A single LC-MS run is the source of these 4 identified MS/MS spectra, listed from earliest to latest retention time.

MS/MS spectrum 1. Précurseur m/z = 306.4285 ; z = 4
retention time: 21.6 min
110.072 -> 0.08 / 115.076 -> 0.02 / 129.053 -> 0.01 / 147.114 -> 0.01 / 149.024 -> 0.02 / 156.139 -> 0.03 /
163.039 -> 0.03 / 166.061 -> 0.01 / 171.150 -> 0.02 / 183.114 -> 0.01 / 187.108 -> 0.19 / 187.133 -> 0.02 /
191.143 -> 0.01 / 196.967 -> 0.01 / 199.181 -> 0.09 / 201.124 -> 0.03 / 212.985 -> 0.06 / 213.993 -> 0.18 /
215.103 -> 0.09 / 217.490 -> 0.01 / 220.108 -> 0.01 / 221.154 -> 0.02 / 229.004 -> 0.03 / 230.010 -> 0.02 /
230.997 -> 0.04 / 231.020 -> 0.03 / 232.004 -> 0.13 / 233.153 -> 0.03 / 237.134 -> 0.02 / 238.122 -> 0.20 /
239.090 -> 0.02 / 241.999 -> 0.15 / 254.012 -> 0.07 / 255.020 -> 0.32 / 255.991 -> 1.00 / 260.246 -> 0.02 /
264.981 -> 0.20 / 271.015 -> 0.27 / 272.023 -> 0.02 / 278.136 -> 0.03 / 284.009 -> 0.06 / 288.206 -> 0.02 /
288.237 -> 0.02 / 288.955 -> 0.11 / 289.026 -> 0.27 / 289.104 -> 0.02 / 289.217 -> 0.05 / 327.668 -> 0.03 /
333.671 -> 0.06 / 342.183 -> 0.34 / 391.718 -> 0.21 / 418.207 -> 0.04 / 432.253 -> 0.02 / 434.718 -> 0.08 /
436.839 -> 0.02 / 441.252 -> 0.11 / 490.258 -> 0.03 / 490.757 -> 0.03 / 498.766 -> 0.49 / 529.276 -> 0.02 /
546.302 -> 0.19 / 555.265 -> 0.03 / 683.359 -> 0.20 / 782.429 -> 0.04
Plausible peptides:
- LLDVVHNERK (99%)
Modifications: none | Elemental formula: C53H91N17O16 | Bonds covered: 7 of 9
Marked peaks:
110.072 -> 0.08 imm. H / 115.076 -> 0.02 n/a / 129.053 -> 0.01 n/a / 147.114 -> 0.01 y1 / 149.024 -> 0.02 n/a / 156.139 -> 0.03 n/a /
163.039 -> 0.03 n/a / 166.061 -> 0.01 n/a / 171.150 -> 0.02 n/a / 183.114 -> 0.01 n/a / 187.108 -> 0.19 n/a / 187.133 -> 0.02 n/a /
191.143 -> 0.01 n/a / 196.967 -> 0.01 n/a / 199.181 -> 0.09 a2 / 201.124 -> 0.03 n/a / 212.985 -> 0.06 n/a / 213.993 -> 0.18 n/a /
215.103 -> 0.09 n/a / 217.490 -> 0.01 n/a / 220.108 -> 0.01 n/a / 221.154 -> 0.02 n/a / 229.004 -> 0.03 n/a / 230.010 -> 0.02 n/a /
230.997 -> 0.04 n/a / 231.020 -> 0.03 n/a / 232.004 -> 0.13 n/a / 233.153 -> 0.03 n/a / 237.134 -> 0.02 n/a / 238.122 -> 0.20 n/a /
239.090 -> 0.02 n/a / 241.999 -> 0.15 n/a / 254.012 -> 0.07 n/a / 255.020 -> 0.32 n/a / 255.991 -> 1.00 n/a / 260.246 -> 0.02 n/a /
264.981 -> 0.20 n/a / 271.015 -> 0.27 n/a / 272.023 -> 0.02 n/a / 278.136 -> 0.03 n/a / 284.009 -> 0.06 n/a / 288.206 -> 0.02 n/a /
288.237 -> 0.02 n/a / 288.955 -> 0.11 n/a / 289.026 -> 0.27 n/a / 289.104 -> 0.02 n/a / 289.217 -> 0.05 n/a / 327.668 -> 0.03 n/a /
333.671 -> 0.06 y5-NH3(2+) / 342.183 -> 0.34 y5(2+) / 391.718 -> 0.21 y6(2+) / 418.207 -> 0.04 n/a / 432.253 -> 0.02 y3 / 434.718 -> 0.08 n/a /
436.839 -> 0.02 n/a / 441.252 -> 0.11 y7(2+) / 490.258 -> 0.03 n/a / 490.757 -> 0.03 n/a / 498.766 -> 0.49 y8(2+) / 529.276 -> 0.02 y4-NH3 /
546.302 -> 0.19 y4 / 555.265 -> 0.03 n/a / 683.359 -> 0.20 y5 / 782.429 -> 0.04 y6

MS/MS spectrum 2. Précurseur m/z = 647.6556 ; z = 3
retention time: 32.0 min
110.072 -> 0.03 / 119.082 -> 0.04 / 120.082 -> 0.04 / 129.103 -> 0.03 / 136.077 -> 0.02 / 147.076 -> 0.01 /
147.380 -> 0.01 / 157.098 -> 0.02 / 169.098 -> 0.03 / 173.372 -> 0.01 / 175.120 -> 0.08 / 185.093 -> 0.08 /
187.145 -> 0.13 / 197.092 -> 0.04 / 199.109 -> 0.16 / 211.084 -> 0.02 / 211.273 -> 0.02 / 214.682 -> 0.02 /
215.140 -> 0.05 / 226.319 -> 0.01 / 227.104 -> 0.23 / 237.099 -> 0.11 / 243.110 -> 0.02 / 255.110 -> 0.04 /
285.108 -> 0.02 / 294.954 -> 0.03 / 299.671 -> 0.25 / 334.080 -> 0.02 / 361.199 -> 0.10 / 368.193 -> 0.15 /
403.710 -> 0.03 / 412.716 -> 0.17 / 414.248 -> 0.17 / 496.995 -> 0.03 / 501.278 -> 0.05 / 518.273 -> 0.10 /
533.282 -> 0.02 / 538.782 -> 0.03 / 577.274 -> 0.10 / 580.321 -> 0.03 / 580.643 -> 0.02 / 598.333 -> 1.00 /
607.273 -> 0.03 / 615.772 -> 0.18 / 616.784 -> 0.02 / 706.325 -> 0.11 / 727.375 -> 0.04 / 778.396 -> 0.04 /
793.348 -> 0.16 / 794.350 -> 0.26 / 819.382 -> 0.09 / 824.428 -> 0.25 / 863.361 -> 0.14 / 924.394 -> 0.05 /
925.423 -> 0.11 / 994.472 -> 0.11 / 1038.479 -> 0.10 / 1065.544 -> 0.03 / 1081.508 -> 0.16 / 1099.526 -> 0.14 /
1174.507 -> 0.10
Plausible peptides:
- [Acetyl]-TALAHPYFSSPEPSPAAR (90%)
Modifications: acetylation on the N-terminus | Elemental formula: C88H129N23O27 | Bonds covered: 6 of 17
Marked peaks:
110.072 -> 0.03 imm. H / 119.082 -> 0.04 n/a / 120.082 -> 0.04 imm. F / 129.103 -> 0.03 n/a / 136.077 -> 0.02 imm. Y / 147.076 -> 0.01 n/a /
147.380 -> 0.01 n/a / 157.098 -> 0.02 int SP-CO / 169.098 -> 0.03 int PA / 173.372 -> 0.01 n/a / 175.120 -> 0.08 y1 / 185.093 -> 0.08 int SP /
187.145 -> 0.13 n/a / 197.092 -> 0.04 b2-H2O / 199.109 -> 0.16 int PE-CO / 211.084 -> 0.02 n/a / 211.273 -> 0.02 n/a / 214.682 -> 0.02 n/a /
215.140 -> 0.05 n/a / 226.319 -> 0.01 n/a / 227.104 -> 0.23 int PE / 237.099 -> 0.11 n/a / 243.110 -> 0.02 n/a / 255.110 -> 0.04 n/a /
285.108 -> 0.02 n/a / 294.954 -> 0.03 n/a / 299.671 -> 0.25 y6(2+) / 334.080 -> 0.02 n/a / 361.199 -> 0.10 n/a / 368.193 -> 0.15 n/a /
403.710 -> 0.03 y8-H2O(2+) / 412.716 -> 0.17 y8(2+) / 414.248 -> 0.17 y4 / 496.995 -> 0.03 n/a / 501.278 -> 0.05 y5 / 518.273 -> 0.10 b5-H2O /
533.282 -> 0.02 n/a / 538.782 -> 0.03 n/a / 577.274 -> 0.10 n/a / 580.321 -> 0.03 y6-H2O / 580.643 -> 0.02 n/a / 598.333 -> 1.00 y6 /
607.273 -> 0.03 n/a / 615.772 -> 0.18 n/a / 616.784 -> 0.02 n/a / 706.325 -> 0.11 n/a / 727.375 -> 0.04 y7 / 778.396 -> 0.04 b7-H2O /
793.348 -> 0.16 n/a / 794.350 -> 0.26 n/a / 819.382 -> 0.09 n/a / 824.428 -> 0.25 y8 / 863.361 -> 0.14 n/a / 924.394 -> 0.05 n/a /
925.423 -> 0.11 n/a / 994.472 -> 0.11 n/a / 1038.479 -> 0.10 n/a / 1065.544 -> 0.03 n/a / 1081.508 -> 0.16 n/a / 1099.526 -> 0.14 b10-H2O /
1174.507 -> 0.10 n/a

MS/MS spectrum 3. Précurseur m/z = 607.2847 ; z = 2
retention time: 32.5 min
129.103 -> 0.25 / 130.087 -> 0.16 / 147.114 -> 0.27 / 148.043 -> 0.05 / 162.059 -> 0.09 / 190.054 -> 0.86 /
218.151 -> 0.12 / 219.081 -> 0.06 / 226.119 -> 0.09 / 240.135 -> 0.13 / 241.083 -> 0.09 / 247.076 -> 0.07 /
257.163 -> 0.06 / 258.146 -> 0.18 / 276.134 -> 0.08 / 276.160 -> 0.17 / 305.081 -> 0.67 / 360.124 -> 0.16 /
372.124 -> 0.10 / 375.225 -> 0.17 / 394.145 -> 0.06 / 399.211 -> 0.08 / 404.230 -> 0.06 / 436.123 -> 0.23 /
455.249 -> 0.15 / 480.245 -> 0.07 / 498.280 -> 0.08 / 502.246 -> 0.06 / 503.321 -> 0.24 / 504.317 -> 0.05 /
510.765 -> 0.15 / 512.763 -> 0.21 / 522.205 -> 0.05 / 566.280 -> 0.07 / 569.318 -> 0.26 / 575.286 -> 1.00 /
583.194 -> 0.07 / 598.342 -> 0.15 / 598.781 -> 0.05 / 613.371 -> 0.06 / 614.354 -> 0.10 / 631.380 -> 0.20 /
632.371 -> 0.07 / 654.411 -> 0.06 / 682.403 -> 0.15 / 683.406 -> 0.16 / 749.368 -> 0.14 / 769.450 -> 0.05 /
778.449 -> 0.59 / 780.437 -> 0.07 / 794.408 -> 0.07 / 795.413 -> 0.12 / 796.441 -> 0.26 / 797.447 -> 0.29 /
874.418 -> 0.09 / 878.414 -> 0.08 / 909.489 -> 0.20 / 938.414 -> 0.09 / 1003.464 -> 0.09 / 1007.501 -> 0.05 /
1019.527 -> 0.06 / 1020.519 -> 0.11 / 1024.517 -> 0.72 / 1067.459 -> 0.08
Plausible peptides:
- [Acetyl]-M[Oxidation]DMFQKVEK (99%)
Modifications: acetylation on the N-terminus and oxidation on M1 | Elemental formula: C52H84N12O17S2 | Bonds covered: 8 of 8
Marked peaks:
129.103 -> 0.25 y1-H2O / 130.087 -> 0.16 y1-NH3 / 147.114 -> 0.27 y1 / 148.043 -> 0.05 n/a / 162.059 -> 0.09 a1 / 190.054 -> 0.86 b1 /
218.151 -> 0.12 n/a / 219.081 -> 0.06 int DM-CO / 226.119 -> 0.09 n/a / 240.135 -> 0.13 n/a / 241.083 -> 0.09 b2-CH4SO / 247.076 -> 0.07 int DM /
257.163 -> 0.06 int QK / 258.146 -> 0.18 y2-H2O / 276.134 -> 0.08 int FQ / 276.160 -> 0.17 y2 / 305.081 -> 0.67 b2 / 360.124 -> 0.16 n/a /
372.124 -> 0.10 b3-CH4SO / 375.225 -> 0.17 y3 / 394.145 -> 0.06 int DMF / 399.211 -> 0.08 n/a / 404.230 -> 0.06 int FQK / 436.123 -> 0.23 b3 /
455.249 -> 0.15 y7(2+) / 480.245 -> 0.07 n/a / 498.280 -> 0.08 n/a / 502.246 -> 0.06 n/a / 503.321 -> 0.24 y4 / 504.317 -> 0.05 n/a /
510.765 -> 0.15 n/a / 512.763 -> 0.21 y8(2+) / 522.205 -> 0.05 int DMFQ / 566.280 -> 0.07 n/a / 569.318 -> 0.26 n/a / 575.286 -> 1.00 precursor-CH4SO(2+) /
583.194 -> 0.07 b4 / 598.342 -> 0.15 n/a / 598.781 -> 0.05 n/a / 613.371 -> 0.06 y5-H2O / 614.354 -> 0.10 y5-NH3 / 631.380 -> 0.20 y5 /
632.371 -> 0.07 n/a / 654.411 -> 0.06 n/a / 682.403 -> 0.15 n/a / 683.406 -> 0.16 n/a / 749.368 -> 0.14 n/a / 769.450 -> 0.05 n/a /
778.449 -> 0.59 y6 / 780.437 -> 0.07 n/a / 794.408 -> 0.07 n/a / 795.413 -> 0.12 n/a / 796.441 -> 0.26 n/a / 797.447 -> 0.29 n/a /
874.418 -> 0.09 b7-CH4SO / 878.414 -> 0.08 n/a / 909.489 -> 0.20 y7 / 938.414 -> 0.09 b7 / 1003.464 -> 0.09 b8-CH4SO / 1007.501 -> 0.05 n/a /
1019.527 -> 0.06 n/a / 1020.519 -> 0.11 n/a / 1024.517 -> 0.72 y8 / 1067.459 -> 0.08 b8

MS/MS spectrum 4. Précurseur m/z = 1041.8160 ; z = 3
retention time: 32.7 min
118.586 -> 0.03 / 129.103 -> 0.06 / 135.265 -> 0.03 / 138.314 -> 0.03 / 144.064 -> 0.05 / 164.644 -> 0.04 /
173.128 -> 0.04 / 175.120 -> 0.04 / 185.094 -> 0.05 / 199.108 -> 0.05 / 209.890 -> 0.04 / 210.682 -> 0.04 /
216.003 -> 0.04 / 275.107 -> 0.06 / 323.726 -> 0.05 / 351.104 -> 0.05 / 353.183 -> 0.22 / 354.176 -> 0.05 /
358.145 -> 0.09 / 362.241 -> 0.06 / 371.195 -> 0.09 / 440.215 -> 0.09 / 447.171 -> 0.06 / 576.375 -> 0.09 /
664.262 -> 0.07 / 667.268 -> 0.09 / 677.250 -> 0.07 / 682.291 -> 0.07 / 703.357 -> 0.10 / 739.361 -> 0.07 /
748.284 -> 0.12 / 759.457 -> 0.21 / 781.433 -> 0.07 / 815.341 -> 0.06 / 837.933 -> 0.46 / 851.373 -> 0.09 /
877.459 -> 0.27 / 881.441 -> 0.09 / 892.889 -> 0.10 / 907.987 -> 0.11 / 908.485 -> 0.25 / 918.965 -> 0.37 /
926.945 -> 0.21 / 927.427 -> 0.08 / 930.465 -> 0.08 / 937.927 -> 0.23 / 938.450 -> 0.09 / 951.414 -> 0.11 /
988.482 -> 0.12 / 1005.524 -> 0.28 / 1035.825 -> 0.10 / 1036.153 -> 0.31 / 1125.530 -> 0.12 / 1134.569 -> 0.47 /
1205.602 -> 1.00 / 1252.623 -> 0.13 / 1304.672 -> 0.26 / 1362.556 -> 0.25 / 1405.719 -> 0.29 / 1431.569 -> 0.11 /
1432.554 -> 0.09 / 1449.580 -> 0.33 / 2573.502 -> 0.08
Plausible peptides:
- [Acetyl]-MTTDEGAKNNEESPTATVAEQGEDITSKK (99%)
Modifications: acetylation on the N-terminus | Elemental formula: C126H207N35O55S | Bonds covered: 14 of 28
Marked peaks:
118.586 -> 0.03 n/a / 129.103 -> 0.06 y1-H2O / 135.265 -> 0.03 n/a / 138.314 -> 0.03 n/a / 144.064 -> 0.05 n/a / 164.644 -> 0.04 n/a /
173.128 -> 0.04 n/a / 175.120 -> 0.04 n/a / 185.094 -> 0.05 int SP / 199.108 -> 0.05 int PT / 209.890 -> 0.04 n/a / 210.682 -> 0.04 n/a /
216.003 -> 0.04 n/a / 275.107 -> 0.06 b2 / 323.726 -> 0.05 n/a / 351.104 -> 0.05 n/a / 353.183 -> 0.22 n/a / 354.176 -> 0.05 n/a /
358.145 -> 0.09 b3-H2O / 362.241 -> 0.06 y3 / 371.195 -> 0.09 int PTAT / 440.215 -> 0.09 n/a / 447.171 -> 0.06 int TTDE / 576.375 -> 0.09 y5 /
664.262 -> 0.07 n/a / 667.268 -> 0.09 n/a / 677.250 -> 0.07 b6 / 682.291 -> 0.07 n/a / 703.357 -> 0.10 y13(2+) / 739.361 -> 0.07 n/a /
748.284 -> 0.12 b7 / 759.457 -> 0.21 n/a / 781.433 -> 0.07 n/a / 815.341 -> 0.06 b15-H2O(2+) / 837.933 -> 0.46 y16(2+) / 851.373 -> 0.09 n/a /
877.459 -> 0.27 y8 / 881.441 -> 0.09 y17(2+) / 892.889 -> 0.10 n/a / 907.987 -> 0.11 n/a / 908.485 -> 0.25 n/a / 918.965 -> 0.37 n/a /
926.945 -> 0.21 n/a / 927.427 -> 0.08 n/a / 930.465 -> 0.08 n/a / 937.927 -> 0.23 n/a / 938.450 -> 0.09 n/a / 951.414 -> 0.11 b18-NH3(2+) /
988.482 -> 0.12 y9-NH3 / 1005.524 -> 0.28 y9 / 1035.825 -> 0.10 precursor-H2O(3+) / 1036.153 -> 0.31 precursor-NH3(3+) / 1125.530 -> 0.12 n/a / 1134.569 -> 0.47 y10 /
1205.602 -> 1.00 y11 / 1252.623 -> 0.13 y24(2+) / 1304.672 -> 0.26 y12 / 1362.556 -> 0.25 b12 / 1405.719 -> 0.29 y13 / 1431.569 -> 0.11 b13-H2O /
1432.554 -> 0.09 b13-NH3 / 1449.580 -> 0.33 b13 / 2573.502 -> 0.08 n/a

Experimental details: The sample was prepared from Homo sapiens. Proteolysis was carried out with trypsin. Fragmentation method: HCD.